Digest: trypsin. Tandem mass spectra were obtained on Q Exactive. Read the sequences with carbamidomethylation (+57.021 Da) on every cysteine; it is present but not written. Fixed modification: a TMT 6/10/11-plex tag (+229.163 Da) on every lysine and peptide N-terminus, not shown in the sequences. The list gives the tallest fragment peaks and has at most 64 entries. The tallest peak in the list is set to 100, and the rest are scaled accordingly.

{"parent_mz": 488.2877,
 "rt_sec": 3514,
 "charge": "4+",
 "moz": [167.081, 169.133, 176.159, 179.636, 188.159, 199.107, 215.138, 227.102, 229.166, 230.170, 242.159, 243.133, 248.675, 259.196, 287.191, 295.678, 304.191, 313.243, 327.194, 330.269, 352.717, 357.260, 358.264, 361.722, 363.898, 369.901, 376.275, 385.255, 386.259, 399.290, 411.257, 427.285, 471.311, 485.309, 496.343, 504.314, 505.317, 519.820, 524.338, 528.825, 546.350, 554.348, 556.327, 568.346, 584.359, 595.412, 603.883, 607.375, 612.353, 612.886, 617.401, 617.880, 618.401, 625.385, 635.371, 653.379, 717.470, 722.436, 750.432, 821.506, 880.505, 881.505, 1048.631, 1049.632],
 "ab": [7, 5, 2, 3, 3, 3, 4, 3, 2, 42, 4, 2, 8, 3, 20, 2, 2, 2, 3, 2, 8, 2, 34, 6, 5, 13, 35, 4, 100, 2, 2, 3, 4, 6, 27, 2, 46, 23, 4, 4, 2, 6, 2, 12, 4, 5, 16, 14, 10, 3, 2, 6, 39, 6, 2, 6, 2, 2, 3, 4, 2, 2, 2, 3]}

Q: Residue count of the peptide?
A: 11 residues in total.

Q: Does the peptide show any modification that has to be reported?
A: Yes, the peptide bears phosphorylation on S6.

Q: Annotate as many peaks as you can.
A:
- 376.275: y1 +K
- 505.317: y2 +E
- 618.401: y3 +L
- 717.470: y4 +V
- 287.191: b1 +G
- 386.259: b2 +V
- 612.353: b4 +PE
- 485.309: b5 2+ +K
- 519.820: b6-H3PO4 2+
- 568.346: b7-H3PO4 2+
- 617.880: b8-H3PO4 2+
- 259.196: a1
- 358.264: a2
- 584.359: a4
- 199.107: PE-CO internal
- 215.138: LE-CO internal
- 227.102: PE internal
- 243.133: LE internal
- 230.170: intact tag

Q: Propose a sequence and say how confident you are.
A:
- GVPEKS[Phospho]PVLEK, 0.99

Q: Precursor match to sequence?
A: The m/z should be 488.2875 in theory, so the error is +0.5 ppm.